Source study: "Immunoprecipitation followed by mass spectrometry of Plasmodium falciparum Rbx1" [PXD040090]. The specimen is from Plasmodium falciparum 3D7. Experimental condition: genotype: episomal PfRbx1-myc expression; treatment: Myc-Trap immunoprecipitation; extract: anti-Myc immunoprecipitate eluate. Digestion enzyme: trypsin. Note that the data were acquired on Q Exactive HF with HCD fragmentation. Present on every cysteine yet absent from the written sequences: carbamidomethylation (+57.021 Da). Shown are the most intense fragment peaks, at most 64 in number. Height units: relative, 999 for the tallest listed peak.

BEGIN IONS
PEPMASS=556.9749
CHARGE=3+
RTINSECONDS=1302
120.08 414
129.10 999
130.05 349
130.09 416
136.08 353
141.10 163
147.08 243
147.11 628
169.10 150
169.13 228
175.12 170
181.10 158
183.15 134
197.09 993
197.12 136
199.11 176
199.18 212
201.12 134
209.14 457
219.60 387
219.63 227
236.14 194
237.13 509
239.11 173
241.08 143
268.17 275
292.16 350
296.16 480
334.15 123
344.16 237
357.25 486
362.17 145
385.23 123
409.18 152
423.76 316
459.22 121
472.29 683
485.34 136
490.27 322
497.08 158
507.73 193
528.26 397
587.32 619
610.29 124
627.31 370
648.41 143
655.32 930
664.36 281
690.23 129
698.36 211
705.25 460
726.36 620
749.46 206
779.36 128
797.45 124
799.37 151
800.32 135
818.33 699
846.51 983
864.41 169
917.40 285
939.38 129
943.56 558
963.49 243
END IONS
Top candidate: HVDGFVAPPTYKPIK [99%]
Elemental formula: C80H121N19O20
Monoisotopic mass: 1667.9035 Da
Precursor mass error: -0.4 ppm
Protein match: Branchpoint-bridging protein (PF3D7_0623600, C6KT72)
Species: Plasmodium falciparum
Precursor neutral mass: 1667.903 Da
Fragment assignments:
| m/z | ion |
|---|---|
| 120.08 | immonium F |
| 129.10 | y1-H2O+ |
| 130.09 | y1-NH3+ |
| 136.08 | immonium Y |
| 147.11 | y1+ |
| 209.14 | a2+ |
| 237.13 | b2+ |
| 268.17 | int(VAP) |
| 296.16 | int(PPT) |
| 334.15 | b3-H2O+ |
| 344.16 | int(PTY-H2O) |
| 357.25 | y3+ |
| 362.17 | int(PTY) |
| 409.18 | b4+ |
| 423.76 | y7++ |
| 459.22 | int(PPTY) |
| 472.29 | y8++ |
| 485.34 | y4+ |
| 490.27 | int(PTYK) |
| 587.32 | int(PPTYK) |
| 648.41 | y5+ |
| 655.32 | b6+ |
| 698.36 | a7+ |
| 726.36 | b7+ |
| 749.46 | y6+ |
| 846.51 | y7+ |
| 943.56 | y8+ |